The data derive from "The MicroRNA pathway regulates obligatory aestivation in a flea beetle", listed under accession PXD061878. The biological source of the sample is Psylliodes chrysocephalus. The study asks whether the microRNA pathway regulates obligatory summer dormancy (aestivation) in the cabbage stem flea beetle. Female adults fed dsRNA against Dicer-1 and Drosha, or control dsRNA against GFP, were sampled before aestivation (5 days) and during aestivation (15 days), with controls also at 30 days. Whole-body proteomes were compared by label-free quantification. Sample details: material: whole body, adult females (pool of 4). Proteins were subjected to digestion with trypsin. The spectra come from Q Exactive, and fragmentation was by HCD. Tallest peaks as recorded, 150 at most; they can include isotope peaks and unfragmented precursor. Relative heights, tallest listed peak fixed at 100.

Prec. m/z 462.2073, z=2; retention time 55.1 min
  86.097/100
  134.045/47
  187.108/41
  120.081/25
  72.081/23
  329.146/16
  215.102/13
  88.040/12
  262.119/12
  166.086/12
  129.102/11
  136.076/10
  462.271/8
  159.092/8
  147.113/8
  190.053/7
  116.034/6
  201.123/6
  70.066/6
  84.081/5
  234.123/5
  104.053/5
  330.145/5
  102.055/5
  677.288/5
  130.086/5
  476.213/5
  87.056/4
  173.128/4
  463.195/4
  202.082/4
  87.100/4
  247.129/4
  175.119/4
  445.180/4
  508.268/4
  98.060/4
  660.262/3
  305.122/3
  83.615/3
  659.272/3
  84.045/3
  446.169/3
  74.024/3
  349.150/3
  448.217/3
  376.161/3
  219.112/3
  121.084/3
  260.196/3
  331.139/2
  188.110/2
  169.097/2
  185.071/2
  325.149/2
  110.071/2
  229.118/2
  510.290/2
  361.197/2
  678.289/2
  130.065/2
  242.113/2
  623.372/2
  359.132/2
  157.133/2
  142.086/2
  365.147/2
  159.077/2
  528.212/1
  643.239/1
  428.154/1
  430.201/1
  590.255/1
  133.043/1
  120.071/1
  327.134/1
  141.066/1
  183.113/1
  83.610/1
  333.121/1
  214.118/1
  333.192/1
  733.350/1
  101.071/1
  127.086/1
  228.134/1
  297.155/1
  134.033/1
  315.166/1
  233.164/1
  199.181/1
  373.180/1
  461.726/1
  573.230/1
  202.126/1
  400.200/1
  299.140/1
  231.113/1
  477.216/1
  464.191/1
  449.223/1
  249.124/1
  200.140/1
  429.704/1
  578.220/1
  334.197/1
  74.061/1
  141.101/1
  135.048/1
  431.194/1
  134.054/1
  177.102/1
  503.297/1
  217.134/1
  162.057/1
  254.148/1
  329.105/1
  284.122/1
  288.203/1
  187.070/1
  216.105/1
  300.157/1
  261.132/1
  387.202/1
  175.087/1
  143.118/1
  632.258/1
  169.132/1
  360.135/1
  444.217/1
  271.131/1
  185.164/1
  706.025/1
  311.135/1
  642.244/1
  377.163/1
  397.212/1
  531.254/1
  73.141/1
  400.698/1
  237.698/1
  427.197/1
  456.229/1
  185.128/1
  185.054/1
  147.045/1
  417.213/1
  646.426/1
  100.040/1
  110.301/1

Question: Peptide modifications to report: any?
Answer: The answer is no.

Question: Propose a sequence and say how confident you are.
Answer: DVNFNSLD (secure, 98%)

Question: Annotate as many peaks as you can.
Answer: y1 at 134.045; y2 at 247.129; b2 at 215.102; b3 at 329.146; b4 at 476.213; b5 at 590.255; b6 at 677.288; y1-H2O at 116.034; y2-H2O at 229.118; b3-H2O at 311.135; b5-NH3 at 573.230; b6-H2O at 659.272; b6-NH3 at 660.262; a1 at 88.040; a2 at 187.108; a4 at 448.217; internal SL-CO at 173.128; internal SL-H2O at 183.113; internal SL at 201.123; internal NS at 202.082; internal VN at 214.118; internal NF-CO at 234.123; internal NF at 262.119; internal NSL-H2O at 297.155; internal NSL at 315.166; internal FNS-H2O at 331.139; internal FNS at 349.150; internal NFN at 376.161; internal NFNS at 463.195; imm(V) at 72.081; imm(L/I) at 86.097; imm(N) at 87.056; imm(F) at 120.081; imm(L/I) isotope at 87.100; imm(F) isotope at 121.084; y1 isotope at 135.048; a2 isotope at 188.110; internal SL isotope at 202.126; b2 isotope at 216.105; internal NFN isotope at 377.163; a4 isotope at 449.223; b4 isotope at 477.216; b6 isotope at 678.289

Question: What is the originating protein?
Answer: Uncharacterized protein (PSYICH_LOCUS2143, A0A9P0CI49), residues 78 to 85.